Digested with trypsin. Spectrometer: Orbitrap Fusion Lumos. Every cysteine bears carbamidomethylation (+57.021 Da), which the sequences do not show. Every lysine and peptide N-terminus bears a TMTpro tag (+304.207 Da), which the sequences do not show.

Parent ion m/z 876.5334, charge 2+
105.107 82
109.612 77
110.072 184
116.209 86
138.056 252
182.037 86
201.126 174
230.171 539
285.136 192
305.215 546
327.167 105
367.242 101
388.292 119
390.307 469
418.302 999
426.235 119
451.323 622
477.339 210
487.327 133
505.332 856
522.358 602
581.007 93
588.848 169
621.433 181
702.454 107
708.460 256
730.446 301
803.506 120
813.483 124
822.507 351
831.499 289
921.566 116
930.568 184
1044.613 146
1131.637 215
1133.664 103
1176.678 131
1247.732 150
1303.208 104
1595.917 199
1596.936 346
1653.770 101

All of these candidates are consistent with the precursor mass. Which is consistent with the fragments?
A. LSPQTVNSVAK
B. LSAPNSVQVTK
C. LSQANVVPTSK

Answer: A (LSPQTVNSVAK). b and y ions matched in the spectrum: 14 for A, 6 for B and 4 for C.

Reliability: 99%
Fragment assignments: b1 418.30, b2 505.33, y1 451.32, y2 522.36, intact tag 305.22, a1 390.31, y5 822.51, b4 730.45, b5 831.50, y4 708.46, b8 1131.64, a2 477.34, b6 930.57, y3 621.43, int. TV 201.13, y9 1247.73, b7 1044.61, b2-H2O 487.33, b5-H2O 813.48, a5 803.51, int. PQTV 426.24, y6 921.57, a4 702.45, int. PQT 327.17, y8-NH3 1133.66